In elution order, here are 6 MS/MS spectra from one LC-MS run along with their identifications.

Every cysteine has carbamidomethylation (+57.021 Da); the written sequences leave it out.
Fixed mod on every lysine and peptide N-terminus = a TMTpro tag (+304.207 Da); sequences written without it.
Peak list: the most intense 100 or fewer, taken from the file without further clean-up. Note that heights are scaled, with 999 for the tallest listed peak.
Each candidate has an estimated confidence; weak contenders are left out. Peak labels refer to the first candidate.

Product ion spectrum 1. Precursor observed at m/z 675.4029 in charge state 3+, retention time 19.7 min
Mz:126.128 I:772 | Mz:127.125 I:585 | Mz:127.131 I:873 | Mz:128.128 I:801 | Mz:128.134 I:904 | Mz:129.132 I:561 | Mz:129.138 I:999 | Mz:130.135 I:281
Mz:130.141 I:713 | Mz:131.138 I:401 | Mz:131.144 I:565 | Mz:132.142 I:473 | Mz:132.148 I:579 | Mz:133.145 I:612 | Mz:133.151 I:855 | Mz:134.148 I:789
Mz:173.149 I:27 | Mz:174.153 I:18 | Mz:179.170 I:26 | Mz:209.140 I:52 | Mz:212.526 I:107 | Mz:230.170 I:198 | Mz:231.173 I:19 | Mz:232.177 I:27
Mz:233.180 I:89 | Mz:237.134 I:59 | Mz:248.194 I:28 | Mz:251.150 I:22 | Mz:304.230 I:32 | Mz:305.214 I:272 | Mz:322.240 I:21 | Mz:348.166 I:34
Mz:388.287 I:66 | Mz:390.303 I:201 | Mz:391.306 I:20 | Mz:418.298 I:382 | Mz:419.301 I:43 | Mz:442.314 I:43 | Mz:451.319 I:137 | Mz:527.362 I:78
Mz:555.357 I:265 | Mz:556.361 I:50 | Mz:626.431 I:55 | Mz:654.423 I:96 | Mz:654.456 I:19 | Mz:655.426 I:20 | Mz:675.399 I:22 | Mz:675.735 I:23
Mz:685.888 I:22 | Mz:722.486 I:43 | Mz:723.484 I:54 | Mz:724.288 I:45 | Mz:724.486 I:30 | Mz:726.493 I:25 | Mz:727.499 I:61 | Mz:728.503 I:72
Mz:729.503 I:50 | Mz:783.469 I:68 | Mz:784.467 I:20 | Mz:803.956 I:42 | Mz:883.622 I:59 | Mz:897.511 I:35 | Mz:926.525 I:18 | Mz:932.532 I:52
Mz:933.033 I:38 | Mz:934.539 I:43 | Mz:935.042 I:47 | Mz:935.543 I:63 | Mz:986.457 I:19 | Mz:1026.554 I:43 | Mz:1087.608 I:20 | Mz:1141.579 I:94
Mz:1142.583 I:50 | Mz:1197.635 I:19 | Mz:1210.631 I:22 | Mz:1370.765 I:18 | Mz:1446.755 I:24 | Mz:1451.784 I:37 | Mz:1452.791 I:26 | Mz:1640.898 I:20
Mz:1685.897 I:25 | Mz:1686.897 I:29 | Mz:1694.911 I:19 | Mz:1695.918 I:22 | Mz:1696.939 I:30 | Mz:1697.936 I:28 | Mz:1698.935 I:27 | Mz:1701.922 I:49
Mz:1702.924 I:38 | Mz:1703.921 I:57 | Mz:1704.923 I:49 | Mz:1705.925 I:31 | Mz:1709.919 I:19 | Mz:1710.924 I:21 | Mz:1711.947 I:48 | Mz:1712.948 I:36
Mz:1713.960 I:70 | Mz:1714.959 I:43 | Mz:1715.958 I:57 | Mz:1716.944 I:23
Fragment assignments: 451.319: y1 +K, 883.622: y2 +K, 442.314: y2(2+), 1370.765: y6, 685.888: y6(2+), 803.956: y8(2+) +HV, 418.298: b1 +L, 555.357: b2 +H, 654.423: b3 +V, 783.469: b4 +E, 897.511: b5 +N, 1026.554: b6 +E, 1141.579: b7 +D, 390.303: a1, 527.362: a2, 626.431: a3, 675.399: precursor(3+), 305.214: tag ion, 126.128: reporter, 127.125: reporter, 127.131: reporter, 128.128: reporter, 128.134: reporter, 129.132: reporter, 129.138: reporter, 130.135: reporter, 130.141: reporter, 131.138: reporter, 131.144: reporter, 132.142: reporter, 132.148: reporter, 133.145: reporter, 133.151: reporter, 134.148: reporter, 391.306: a1 isotope, 419.301: b1 isotope, 556.361: b2 isotope, 655.426: b3 isotope, 675.735: precursor(3+) isotope, 784.467: b4 isotope, 1142.583: b7 isotope
Best candidate: LHVENEDKK (prob. 99%)

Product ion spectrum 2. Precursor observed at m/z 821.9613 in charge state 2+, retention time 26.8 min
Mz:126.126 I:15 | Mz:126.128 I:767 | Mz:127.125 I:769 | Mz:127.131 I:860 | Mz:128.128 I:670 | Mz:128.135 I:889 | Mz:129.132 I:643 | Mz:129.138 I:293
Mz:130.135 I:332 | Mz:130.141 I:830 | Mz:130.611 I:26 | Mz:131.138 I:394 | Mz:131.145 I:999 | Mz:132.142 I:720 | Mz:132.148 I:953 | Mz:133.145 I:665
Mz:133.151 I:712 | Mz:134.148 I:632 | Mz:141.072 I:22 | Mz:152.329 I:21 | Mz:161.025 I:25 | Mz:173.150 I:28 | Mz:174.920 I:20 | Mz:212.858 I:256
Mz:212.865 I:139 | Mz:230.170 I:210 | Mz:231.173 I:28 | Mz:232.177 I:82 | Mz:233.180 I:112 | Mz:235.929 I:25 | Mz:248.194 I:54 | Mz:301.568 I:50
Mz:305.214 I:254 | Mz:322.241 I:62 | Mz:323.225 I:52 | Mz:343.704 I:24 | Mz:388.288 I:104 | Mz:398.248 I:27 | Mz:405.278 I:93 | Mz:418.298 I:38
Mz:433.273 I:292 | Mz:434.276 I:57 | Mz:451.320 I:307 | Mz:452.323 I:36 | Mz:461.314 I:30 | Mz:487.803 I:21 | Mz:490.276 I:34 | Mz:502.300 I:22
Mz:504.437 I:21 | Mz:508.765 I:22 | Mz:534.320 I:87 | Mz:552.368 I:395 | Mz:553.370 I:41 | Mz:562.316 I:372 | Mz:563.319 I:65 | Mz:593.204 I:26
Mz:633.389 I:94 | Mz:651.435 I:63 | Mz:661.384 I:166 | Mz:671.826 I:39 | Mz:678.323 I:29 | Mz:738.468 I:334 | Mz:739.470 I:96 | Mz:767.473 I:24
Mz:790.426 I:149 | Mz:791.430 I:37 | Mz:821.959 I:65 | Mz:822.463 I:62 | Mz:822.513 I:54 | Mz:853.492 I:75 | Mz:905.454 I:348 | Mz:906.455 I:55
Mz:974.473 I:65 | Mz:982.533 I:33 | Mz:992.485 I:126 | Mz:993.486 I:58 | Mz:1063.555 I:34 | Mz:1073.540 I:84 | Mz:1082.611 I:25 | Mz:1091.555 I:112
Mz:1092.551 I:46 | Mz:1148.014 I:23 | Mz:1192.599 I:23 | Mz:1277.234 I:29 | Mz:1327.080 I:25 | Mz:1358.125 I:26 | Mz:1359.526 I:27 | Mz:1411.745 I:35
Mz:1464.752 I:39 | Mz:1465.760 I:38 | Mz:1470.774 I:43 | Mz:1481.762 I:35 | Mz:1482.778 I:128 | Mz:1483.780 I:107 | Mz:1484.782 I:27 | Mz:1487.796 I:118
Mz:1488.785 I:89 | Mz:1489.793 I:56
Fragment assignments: 451.320: y1 +K, 552.368: y2 +T, 651.435: y3 +V, 738.468: y4 +S, 853.492: y5 +D, 982.533: y6 +E, 433.273: b1 +Q, 562.316: b2 +E, 661.384: b3 +V, 790.426: b4 +E, 905.454: b5 +D, 992.485: b6 +S, 1091.555: b7 +V, 1192.599: b8 +T, 974.473: b6-H2O, 1073.540: b7-H2O, 405.278: a1, 534.320: a2, 633.389: a3, 1063.555: a7, 821.959: precursor(2+), 305.214: tag ion, 126.126: reporter, 126.128: reporter, 127.125: reporter, 127.131: reporter, 128.128: reporter, 128.135: reporter, 129.132: reporter, 129.138: reporter, 130.135: reporter, 130.141: reporter, 131.138: reporter, 131.145: reporter, 132.142: reporter, 132.148: reporter, 133.145: reporter, 133.151: reporter, 134.148: reporter, 434.276: b1 isotope, 452.323: y1 isotope, 553.370: y2 isotope, 563.319: b2 isotope, 739.470: y4 isotope, 791.430: b4 isotope, 822.463: precursor(2+) isotope, 906.455: b5 isotope, 993.486: b6 isotope, 1092.551: b7 isotope
Best candidate: QEVEDSVTK (prob. 99%)

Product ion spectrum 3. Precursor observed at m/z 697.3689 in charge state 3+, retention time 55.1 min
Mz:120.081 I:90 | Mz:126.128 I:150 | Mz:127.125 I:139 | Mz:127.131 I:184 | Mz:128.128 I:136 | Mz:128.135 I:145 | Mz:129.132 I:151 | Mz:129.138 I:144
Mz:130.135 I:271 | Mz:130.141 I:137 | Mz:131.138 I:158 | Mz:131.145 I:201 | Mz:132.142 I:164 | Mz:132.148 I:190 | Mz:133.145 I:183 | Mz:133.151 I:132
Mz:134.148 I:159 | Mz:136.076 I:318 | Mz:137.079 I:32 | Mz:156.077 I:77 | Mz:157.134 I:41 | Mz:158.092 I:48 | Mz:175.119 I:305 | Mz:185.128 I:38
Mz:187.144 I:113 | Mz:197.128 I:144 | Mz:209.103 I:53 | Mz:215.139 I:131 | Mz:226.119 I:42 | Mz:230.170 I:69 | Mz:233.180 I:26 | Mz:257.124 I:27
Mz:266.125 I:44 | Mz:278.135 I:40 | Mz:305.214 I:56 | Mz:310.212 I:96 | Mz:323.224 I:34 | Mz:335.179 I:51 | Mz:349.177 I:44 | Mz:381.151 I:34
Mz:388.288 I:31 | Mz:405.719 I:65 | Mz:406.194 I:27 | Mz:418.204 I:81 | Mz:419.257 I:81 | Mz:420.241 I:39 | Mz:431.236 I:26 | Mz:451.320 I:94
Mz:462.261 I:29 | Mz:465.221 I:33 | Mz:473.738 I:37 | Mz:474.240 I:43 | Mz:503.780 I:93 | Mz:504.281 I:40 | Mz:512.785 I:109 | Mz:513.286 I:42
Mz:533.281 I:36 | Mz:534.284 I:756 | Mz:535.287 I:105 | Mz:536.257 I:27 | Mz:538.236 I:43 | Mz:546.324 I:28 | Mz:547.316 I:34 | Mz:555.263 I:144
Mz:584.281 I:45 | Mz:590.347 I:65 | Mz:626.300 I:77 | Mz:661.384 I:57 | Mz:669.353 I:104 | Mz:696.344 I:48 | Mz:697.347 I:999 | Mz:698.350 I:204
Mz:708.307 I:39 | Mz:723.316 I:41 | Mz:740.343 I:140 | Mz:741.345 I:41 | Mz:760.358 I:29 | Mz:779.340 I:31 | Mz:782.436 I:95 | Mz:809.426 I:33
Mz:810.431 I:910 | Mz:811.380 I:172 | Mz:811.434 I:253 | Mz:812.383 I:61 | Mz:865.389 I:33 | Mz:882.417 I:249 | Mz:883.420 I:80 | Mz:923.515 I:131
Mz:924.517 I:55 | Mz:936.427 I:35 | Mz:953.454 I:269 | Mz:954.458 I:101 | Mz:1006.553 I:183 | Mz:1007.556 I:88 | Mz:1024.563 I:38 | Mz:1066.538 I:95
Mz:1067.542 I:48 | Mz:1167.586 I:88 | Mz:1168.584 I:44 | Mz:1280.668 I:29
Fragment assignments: 175.119: y1 +R, 418.204: y3 +QD, 555.263: y4 +H, 278.135: y4(2+), 626.300: y5 +A, 740.343: y6 +N, 811.380: y7 +A, 406.194: y7(2+), 882.417: y8 +A, 953.454: y9 +A, 1066.538: y10 +L, 1167.586: y11 +T, 1280.668: y12 +L, 419.257: b1 +N, 534.284: b2 +D, 810.431: b4 +YL, 923.515: b5 +L, 1024.563: b6 +T, 158.092: y1-NH3, 538.236: y4-NH3, 723.316: y6-NH3, 865.389: y8-NH3, 936.427: y9-NH3, 1006.553: b6-H2O, 669.353: a3, 782.436: a4, 157.134: internal-LA-CO, 185.128: internal-LA, 187.144: internal-LT-CO, 197.128: internal-LT-H2O, 209.103: internal-AH, 215.139: internal-LT, 257.124: internal-AAN, 266.125: internal-HQ, 381.151: internal-HQD, 136.076: Imm-Y, 305.214: tag ion, 126.128: reporter, 127.125: reporter, 127.131: reporter, 128.128: reporter, 128.135: reporter, 129.132: reporter, 129.138: reporter, 130.135: reporter, 130.141: reporter, 131.138: reporter, 131.145: reporter, 132.142: reporter, 132.148: reporter, 133.145: reporter, 133.151: reporter, 134.148: reporter, 137.079: Imm-Y isotope, 535.287: b2 isotope, 741.345: y6 isotope, 811.434: b4 isotope, 812.383: y7 isotope, 883.420: y8 isotope, 924.517: b5 isotope, 954.458: y9 isotope, 1007.556: b6-H2O isotope, 1067.542: y10 isotope, 1168.584: y11 isotope
Best candidate: NDYLLTLAAANAHQDR (prob. 99%)

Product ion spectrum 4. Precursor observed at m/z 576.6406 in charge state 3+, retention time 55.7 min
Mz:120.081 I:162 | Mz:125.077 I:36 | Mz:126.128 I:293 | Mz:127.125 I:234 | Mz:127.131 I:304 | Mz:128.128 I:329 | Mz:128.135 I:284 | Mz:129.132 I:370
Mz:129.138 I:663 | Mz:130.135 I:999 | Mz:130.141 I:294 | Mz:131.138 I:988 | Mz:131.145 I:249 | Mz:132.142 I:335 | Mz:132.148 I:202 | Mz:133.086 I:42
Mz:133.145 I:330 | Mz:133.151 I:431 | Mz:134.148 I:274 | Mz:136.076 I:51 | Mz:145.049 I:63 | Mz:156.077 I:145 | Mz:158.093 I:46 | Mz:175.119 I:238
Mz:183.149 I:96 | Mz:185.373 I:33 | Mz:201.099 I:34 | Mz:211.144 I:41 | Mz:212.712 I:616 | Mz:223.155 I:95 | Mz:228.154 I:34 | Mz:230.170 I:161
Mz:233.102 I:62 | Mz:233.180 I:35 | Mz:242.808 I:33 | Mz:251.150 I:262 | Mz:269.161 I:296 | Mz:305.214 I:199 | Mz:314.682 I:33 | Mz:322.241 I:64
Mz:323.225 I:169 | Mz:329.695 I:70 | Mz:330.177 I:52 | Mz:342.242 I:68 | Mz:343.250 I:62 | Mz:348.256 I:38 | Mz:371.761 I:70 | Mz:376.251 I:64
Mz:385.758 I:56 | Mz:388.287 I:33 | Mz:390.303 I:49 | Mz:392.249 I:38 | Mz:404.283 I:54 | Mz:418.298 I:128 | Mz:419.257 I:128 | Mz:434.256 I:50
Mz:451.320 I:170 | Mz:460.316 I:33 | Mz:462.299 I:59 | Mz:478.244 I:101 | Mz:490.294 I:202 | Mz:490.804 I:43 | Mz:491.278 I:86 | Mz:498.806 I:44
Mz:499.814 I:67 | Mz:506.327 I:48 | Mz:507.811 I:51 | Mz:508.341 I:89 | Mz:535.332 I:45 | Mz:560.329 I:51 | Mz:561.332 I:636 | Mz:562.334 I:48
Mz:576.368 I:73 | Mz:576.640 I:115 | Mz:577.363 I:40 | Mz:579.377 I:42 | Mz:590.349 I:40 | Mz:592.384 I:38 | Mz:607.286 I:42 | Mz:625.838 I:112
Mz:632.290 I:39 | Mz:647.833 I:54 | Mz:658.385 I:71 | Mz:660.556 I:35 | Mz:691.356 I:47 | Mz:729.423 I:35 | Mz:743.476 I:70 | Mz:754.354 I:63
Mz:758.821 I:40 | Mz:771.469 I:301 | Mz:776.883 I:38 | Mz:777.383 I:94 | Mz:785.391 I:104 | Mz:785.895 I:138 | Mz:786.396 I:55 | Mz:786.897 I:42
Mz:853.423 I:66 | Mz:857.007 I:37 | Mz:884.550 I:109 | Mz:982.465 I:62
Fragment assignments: 175.119: y1 +R, 478.244: y4 +MAT, 607.286: y5 +E, 754.354: y6 +F, 853.423: y7 +V, 982.465: y8 +E, 647.833: y11(2+) +GVR, 434.256: b1 +E, 491.278: b2 +G, 590.349: b3 +V, 625.838: b8(2+), 691.356: b9(2+) +M, 158.093: y1-NH3, 330.177: y3-NH3, 729.423: b4-NH3, 576.640: precursor(3+), 120.081: Imm-F, 305.214: tag ion, 126.128: reporter, 127.125: reporter, 127.131: reporter, 128.128: reporter, 128.135: reporter, 129.132: reporter, 129.138: reporter, 130.135: reporter, 130.141: reporter, 131.138: reporter, 131.145: reporter, 132.142: reporter, 132.148: reporter, 133.145: reporter, 133.151: reporter, 134.148: reporter
Best candidate: EGVREVFEMATR (prob. 99%)

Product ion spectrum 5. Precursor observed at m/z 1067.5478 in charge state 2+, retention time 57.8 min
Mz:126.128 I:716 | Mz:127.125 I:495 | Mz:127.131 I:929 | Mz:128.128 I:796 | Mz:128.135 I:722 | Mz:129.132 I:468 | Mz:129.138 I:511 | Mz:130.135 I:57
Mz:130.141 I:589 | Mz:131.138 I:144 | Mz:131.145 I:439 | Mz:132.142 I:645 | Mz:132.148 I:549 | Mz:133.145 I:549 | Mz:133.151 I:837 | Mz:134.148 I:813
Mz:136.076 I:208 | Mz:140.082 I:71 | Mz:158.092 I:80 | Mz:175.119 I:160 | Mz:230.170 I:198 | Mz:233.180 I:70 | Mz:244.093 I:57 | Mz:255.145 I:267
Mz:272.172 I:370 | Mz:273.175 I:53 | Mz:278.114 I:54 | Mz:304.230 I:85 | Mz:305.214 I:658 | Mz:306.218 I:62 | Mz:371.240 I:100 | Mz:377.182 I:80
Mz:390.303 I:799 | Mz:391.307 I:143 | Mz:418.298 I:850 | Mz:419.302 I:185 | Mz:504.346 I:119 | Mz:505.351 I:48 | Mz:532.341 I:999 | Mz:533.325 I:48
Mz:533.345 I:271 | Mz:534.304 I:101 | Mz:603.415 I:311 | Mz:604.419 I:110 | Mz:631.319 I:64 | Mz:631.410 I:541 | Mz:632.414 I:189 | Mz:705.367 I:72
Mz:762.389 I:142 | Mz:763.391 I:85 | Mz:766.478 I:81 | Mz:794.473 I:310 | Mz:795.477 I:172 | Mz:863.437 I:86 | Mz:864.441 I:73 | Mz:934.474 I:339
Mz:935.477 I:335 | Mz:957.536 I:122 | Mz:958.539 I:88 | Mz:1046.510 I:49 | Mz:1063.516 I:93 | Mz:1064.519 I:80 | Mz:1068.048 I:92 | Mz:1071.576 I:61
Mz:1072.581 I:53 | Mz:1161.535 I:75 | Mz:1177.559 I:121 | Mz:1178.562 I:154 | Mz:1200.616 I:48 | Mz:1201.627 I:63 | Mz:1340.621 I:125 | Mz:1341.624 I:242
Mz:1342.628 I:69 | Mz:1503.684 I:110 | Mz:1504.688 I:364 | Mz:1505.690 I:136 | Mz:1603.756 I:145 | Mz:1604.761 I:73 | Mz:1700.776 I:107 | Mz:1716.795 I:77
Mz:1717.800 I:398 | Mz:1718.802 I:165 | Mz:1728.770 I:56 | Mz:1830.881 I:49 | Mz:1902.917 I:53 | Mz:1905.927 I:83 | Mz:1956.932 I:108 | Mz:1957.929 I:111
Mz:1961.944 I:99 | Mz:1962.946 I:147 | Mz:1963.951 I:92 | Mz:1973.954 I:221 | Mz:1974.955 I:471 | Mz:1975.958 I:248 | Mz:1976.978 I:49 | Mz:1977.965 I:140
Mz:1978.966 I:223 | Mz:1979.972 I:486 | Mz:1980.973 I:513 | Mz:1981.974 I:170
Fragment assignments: 175.119: y1 +R, 272.172: y2 +P, 371.240: y3 +V, 534.304: y4 +Y, 705.367: y6 +GN, 762.389: y7 +G, 863.437: y8 +T, 934.474: y9 +A, 1063.516: y10 +E, 1177.559: y11 +N, 1340.621: y12 +Y, 1503.684: y13 +Y, 1716.795: y15 +NV, 418.298: b1 +I, 532.341: b2 +N, 631.410: b3 +V, 794.473: b4 +Y, 957.536: b5 +Y, 1071.576: b6 +N, 1200.616: b7 +E, 158.092: y1-NH3, 255.145: y2-NH3, 631.319: y5-NH3, 390.303: a1, 504.346: a2, 603.415: a3, 766.478: a4, 244.093: internal-NE, 278.114: internal-YN, 377.182: internal-NVY, 136.076: Imm-Y, 305.214: tag ion, 126.128: reporter, 127.125: reporter, 127.131: reporter, 128.128: reporter, 128.135: reporter, 129.132: reporter, 129.138: reporter, 130.135: reporter, 130.141: reporter, 131.138: reporter, 131.145: reporter, 132.142: reporter, 132.148: reporter, 133.145: reporter, 133.151: reporter, 134.148: reporter, 273.175: y2 isotope, 306.218: tag ion isotope, 391.307: a1 isotope, 419.302: b1 isotope, 505.351: a2 isotope, 533.345: b2 isotope, 604.419: a3 isotope, 632.414: b3 isotope, 763.391: y7 isotope, 795.477: b4 isotope, 864.441: y8 isotope, 935.477: y9 isotope, 958.539: b5 isotope, 1064.519: y10 isotope, 1072.581: b6 isotope, 1178.562: y11 isotope, 1201.627: b7 isotope
Best candidate: INVYYNEATGGNYVPR (prob. 99%)

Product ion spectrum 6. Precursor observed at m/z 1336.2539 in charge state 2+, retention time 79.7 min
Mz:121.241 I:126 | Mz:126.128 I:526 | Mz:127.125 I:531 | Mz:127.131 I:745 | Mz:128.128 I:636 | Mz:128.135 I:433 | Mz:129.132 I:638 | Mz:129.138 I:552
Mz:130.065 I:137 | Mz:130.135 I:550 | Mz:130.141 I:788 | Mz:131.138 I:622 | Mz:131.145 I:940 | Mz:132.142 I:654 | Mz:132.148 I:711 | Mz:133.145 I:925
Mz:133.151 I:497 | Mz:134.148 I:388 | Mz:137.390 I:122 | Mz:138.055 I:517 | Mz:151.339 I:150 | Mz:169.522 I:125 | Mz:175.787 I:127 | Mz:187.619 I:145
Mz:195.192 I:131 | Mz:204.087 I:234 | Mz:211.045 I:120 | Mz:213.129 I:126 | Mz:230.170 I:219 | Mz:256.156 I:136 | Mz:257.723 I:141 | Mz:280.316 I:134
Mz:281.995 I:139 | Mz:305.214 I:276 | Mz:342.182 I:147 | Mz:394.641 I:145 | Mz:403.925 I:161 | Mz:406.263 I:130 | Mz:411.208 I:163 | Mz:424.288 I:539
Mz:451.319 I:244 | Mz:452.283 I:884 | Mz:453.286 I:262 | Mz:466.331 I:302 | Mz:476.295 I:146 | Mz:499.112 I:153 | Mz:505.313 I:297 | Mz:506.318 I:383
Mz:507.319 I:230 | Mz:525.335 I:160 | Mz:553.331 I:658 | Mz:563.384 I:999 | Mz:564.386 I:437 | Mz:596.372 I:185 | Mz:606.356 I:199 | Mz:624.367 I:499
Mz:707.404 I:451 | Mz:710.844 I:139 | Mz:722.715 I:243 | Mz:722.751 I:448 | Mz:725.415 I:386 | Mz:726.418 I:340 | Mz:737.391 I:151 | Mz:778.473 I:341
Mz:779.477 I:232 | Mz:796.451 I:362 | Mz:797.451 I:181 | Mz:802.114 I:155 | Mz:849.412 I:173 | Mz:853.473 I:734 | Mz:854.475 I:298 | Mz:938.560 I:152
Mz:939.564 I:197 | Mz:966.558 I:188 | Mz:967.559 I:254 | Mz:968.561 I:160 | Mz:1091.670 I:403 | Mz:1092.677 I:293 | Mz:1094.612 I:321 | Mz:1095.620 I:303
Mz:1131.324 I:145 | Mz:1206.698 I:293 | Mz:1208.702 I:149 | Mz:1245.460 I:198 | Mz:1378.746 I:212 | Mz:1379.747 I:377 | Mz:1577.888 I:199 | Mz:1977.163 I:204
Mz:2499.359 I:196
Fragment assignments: 451.319: y1 +K, 452.283: b1 +F, 553.331: b2 +T, 624.367: b3 +A, 725.415: b4 +T, 796.451: b5 +A, 853.473: b6 +G, 966.558: b7 +I, 1094.612: b8 +Q, 606.356: b3-H2O, 707.404: b4-H2O, 424.288: a1, 525.335: a2, 596.372: a3, 938.560: a7, 305.214: tag ion, 126.128: reporter, 127.125: reporter, 127.131: reporter, 128.128: reporter, 128.135: reporter, 129.132: reporter, 129.138: reporter, 130.135: reporter, 130.141: reporter, 131.138: reporter, 131.145: reporter, 132.142: reporter, 132.148: reporter, 133.145: reporter, 133.151: reporter, 134.148: reporter, 453.286: b1 isotope, 726.418: b4 isotope, 797.451: b5 isotope, 854.475: b6 isotope, 1095.620: b8 isotope
Best candidate: FTATAGIQVVGDDLTVTNLK (prob. 90%)

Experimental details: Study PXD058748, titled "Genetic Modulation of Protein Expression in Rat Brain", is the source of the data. Sample: Rattus norvegicus. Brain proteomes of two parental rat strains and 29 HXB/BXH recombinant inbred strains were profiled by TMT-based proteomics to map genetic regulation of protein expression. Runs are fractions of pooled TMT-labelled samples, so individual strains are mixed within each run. Experimental condition: material: whole brain. Cleavage enzyme: trypsin. Spectra were recorded on Orbitrap Fusion using HCD fragmentation.